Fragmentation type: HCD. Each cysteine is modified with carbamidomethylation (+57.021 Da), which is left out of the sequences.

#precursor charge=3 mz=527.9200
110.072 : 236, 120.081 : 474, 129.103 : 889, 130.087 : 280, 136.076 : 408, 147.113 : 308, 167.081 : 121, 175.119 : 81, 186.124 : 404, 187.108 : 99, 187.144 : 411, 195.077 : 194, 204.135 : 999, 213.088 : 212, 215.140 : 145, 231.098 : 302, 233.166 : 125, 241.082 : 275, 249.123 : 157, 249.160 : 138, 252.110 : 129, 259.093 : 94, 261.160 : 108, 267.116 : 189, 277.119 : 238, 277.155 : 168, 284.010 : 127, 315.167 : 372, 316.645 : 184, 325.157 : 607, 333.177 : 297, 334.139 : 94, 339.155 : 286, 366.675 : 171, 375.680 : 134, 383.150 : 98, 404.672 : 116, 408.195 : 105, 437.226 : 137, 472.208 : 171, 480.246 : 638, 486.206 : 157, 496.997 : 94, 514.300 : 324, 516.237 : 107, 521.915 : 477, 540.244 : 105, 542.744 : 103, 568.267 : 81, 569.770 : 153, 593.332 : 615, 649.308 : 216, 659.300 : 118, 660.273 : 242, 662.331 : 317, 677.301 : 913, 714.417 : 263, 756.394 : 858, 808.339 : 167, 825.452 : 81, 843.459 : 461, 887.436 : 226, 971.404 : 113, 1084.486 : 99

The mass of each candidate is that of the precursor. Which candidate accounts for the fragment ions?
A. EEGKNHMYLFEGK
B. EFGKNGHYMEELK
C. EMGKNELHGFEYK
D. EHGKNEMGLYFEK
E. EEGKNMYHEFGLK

(A)
Ion matches (b and y): 10 for A, 3 for B, 1 for C, 3 for D and 5 for E.

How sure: 99%
Assignments: {"imm H": 110.072, "imm F": 120.081, "y1-18": 129.103, "y1-17": 130.087, "imm Y": 136.076, "y1": 147.113, "y2-18": 186.124, "y2-17": 187.108, "y2": 204.135, "a2": 231.098, "int. LF-28": 233.166, "b2-18": 241.082, "int. FE-28": 249.123, "int. YL-28": 249.160, "int. NH": 252.110, "b2": 259.093, "int. LF": 261.160, "int. FE": 277.119, "int. YL": 277.155, "y3-18": 315.167, "y3": 333.177, "int. FEG": 334.139, "b6-18^2+": 339.155, "int. NHM": 383.150, "b7-18^2+": 404.672, "int. MYL": 408.195, "int. GKNH": 437.226, "y4": 480.246, "b8-18^2+": 486.206, "precursor-18^3+": 521.915, "b5-18": 540.244, "b9-18^2+": 542.744, "y9^2+": 569.770, "y5": 593.332, "y11^2+": 662.331, "b6-18": 677.301, "y6": 756.394, "b7-18": 808.339, "y7": 887.436, "b8-18": 971.404, "b9-18": 1084.486}